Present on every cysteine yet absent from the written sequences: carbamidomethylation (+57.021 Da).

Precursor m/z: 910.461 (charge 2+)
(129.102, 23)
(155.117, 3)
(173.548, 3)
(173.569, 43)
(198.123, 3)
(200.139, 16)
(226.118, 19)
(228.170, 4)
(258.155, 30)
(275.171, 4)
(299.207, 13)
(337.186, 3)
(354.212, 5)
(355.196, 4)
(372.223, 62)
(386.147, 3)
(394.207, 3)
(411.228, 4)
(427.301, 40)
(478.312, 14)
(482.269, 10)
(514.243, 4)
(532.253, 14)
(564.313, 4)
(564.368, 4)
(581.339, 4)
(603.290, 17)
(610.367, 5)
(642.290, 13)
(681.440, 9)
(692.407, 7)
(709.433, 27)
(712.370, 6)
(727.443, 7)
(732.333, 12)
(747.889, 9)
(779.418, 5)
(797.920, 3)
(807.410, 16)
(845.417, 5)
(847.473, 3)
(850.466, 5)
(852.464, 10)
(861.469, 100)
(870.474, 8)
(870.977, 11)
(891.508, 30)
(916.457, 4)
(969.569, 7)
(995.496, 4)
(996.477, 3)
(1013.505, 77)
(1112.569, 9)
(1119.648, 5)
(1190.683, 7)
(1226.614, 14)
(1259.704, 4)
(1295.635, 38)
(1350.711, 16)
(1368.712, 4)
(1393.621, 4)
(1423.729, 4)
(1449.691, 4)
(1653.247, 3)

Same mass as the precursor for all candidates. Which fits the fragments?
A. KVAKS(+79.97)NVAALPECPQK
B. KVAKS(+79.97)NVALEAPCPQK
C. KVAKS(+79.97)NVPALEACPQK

Option C.

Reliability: high
Fragment matches:
275.171 → y2
372.223 → y3
532.253 → y4
603.290 → y5
732.333 → y6
845.417 → y7
916.457 → y8
1013.505 → y9
1112.569 → y10
1226.614 → y11
1393.621 → y12
228.170 → b2
299.207 → b3
427.301 → b4
807.410 → b7
129.102 → y1-H2O
354.212 → y3-H2O
355.196 → y3-NH3
514.243 → y4-H2O
995.496 → y9-H2O
996.477 → y9-NH3
1295.635 → y12-H3PO4
1423.729 → y13-H3PO4
712.370 → y13-H3PO4^2
747.889 → y14-H3PO4^2
610.367 → b6-H3PO4
709.433 → b7-H3PO4
1119.648 → b11-H3PO4
1190.683 → b12-H3PO4
1350.711 → b13-H3PO4
779.418 → a7
861.469 → precursor-H3PO4^2
198.123 → internal PQ-CO
200.139 → internal AK
226.118 → internal PQ
386.147 → internal CPQ
411.228 → internal PALE
642.290 → internal PALEAC